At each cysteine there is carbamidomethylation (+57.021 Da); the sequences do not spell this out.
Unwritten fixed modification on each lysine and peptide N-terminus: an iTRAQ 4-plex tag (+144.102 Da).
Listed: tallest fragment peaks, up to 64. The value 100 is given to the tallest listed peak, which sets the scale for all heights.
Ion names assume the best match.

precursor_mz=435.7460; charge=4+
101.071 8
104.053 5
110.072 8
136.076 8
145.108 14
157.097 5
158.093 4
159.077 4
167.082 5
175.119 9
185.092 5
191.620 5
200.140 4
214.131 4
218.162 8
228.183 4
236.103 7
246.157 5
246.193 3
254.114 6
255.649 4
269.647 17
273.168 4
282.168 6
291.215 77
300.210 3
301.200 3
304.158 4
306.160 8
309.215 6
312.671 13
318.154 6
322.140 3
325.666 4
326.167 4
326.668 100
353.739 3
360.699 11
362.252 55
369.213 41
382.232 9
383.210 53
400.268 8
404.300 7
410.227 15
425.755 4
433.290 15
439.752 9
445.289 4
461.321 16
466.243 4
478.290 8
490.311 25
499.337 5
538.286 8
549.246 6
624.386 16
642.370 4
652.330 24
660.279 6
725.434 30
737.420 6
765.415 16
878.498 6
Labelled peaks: 291.215 is y1 | 362.252 is y2 | 433.290 is y3 | 490.311 is y4 | 273.168 is b2 | 410.227 is b3 | 538.286 is b4 | 269.647 is b4^2 | 652.330 is b5 | 326.668 is b5^2 | 765.415 is b6 | 383.210 is b6^2 | 878.498 is b7 | 439.752 is b7^2 | 318.154 is b5-17^2 | 382.232 is a3 | 737.420 is a6 | 157.097 is internal PS-28 | 159.077 is internal TG | 167.082 is internal PS-18 | 185.092 is internal PS | 101.071 is immonium Q | 110.072 is immonium H | 145.108 is intact tag
Proposed peptides:
  GAHQNIIPSSTGAAK (prob. 0.98)
Calculated monoisotopic mass: 1738.9570 Da
Intensity explained: 62%
Cleavages seen: 10 of 14
Source protein: Glyceraldehyde-3-phosphate dehydrogenase, testis-specific (Gapdhs, Q64467)
Organism: Mus musculus
Neutral mass: 1738.955 Da
Residues the ladder does not order: G1-A2, P8-T11

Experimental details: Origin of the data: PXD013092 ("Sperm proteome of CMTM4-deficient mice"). This sample is of Mus musculus origin. Cmtm4 knockout mice made by CRISPR-Cas9 show male infertility. Sperm proteins from pooled knockout and wild-type mice were compared by iTRAQ-labelled quantitative proteomics. Experimental condition: material: sperm; itraq mix: Cmtm4 knockout and wild type. Proteins were digested with trypsin. MS/MS acquired on Q Exactive.